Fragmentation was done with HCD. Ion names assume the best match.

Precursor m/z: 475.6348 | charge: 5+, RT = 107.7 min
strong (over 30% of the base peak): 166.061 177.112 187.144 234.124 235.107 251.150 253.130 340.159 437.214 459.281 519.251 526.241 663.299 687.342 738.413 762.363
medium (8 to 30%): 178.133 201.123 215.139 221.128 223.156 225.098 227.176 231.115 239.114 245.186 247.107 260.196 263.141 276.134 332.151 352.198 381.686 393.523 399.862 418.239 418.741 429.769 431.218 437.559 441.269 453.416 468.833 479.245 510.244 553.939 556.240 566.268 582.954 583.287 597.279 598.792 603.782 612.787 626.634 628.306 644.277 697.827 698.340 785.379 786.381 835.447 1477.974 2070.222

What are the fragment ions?
253.130 y2+ +PH | 340.159 y3+ +S | 526.241 y4+ +W | 663.299 y5+ +H | 332.151 y5++ | 762.363 y6+ +V | 381.686 y6++ | 519.251 y8++ +FQ | 697.827 y11++ +DEI | 553.939 y13+++ +HK | 582.954 y14+++ +S | 251.150 b2+ +LH | 352.198 b3+ +T | 628.306 b5+ +FE | 612.787 b10++ | 510.244 y8-H2O++ | 603.782 b10-H2O++ | 223.156 a2+ | 583.287 y14+++ iso1

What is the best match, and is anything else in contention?
#1 LHTFESHKDEIFQVHWSPH - high

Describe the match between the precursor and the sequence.
The calculated m/z equals 475.6331; accordingly, the error equals +3.6 ppm.

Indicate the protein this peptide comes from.
Histone-binding protein RBBP7 (RBBP7, Q16576), residues 309 to 327.

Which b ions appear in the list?
b2, b3, b5 and b10.